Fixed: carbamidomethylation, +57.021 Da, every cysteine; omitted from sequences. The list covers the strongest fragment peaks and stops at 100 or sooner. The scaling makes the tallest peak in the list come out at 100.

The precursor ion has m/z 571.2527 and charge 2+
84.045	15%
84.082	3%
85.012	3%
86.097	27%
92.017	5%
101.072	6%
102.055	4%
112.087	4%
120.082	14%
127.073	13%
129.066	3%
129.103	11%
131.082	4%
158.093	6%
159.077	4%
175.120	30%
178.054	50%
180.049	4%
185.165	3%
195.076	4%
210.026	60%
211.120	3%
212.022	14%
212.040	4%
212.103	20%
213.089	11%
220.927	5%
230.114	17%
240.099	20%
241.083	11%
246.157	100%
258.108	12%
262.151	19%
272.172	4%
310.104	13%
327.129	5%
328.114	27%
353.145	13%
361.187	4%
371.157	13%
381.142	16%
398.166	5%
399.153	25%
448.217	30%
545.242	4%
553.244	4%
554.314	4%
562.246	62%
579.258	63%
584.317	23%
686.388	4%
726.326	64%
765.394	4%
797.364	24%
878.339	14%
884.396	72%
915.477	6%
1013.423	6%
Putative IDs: {"QESAFMSDAR": "99%"}
Modified residues: none | Formula: C46H72N14O18S | Calculated mass: 1140.4870 Da | Precursor error: +3.4 ppm | Share of listed intensity explained: 63% | Bond coverage: 8 of 9 | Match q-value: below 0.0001 | Species: Pseudomonas aeruginosa | Measured neutral mass: 1140.491 Da | Residues the ladder does not order: Q1-E2
Identified fragments:
- 175.120: y1
- 246.157: y2
- 361.187: y3
- 448.217: y4
- 579.258: y5
- 726.326: y6
- 797.364: y7
- 884.396: y8
- 258.108: b2
- 158.093: y1-NH3
- 240.099: b2-H2O
- 241.083: b2-NH3
- 327.129: b3-H2O
- 328.114: b3-NH3
- 398.166: b4-H2O
- 399.153: b4-NH3
- 545.242: b5-H2O
- 878.339: b8-H2O
- 101.072: a1
- 230.114: a2
- 562.246: parent-H2O++
- 131.082: SA-CO internal
- 159.077: SA internal
- 84.045: E-H2O immonium
- 102.055: E immonium
- 112.087: R-NH3 immonium
- 120.082: F immonium

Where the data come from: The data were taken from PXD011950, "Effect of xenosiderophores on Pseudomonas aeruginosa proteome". Species sampled: Pseudomonas aeruginosa PAO1. Sample conditions: strain: PAO1; material: cell lysate; medium: iron-starvation medium. The proteins were cleaved with trypsin. Instrument of acquisition: Q Exactive.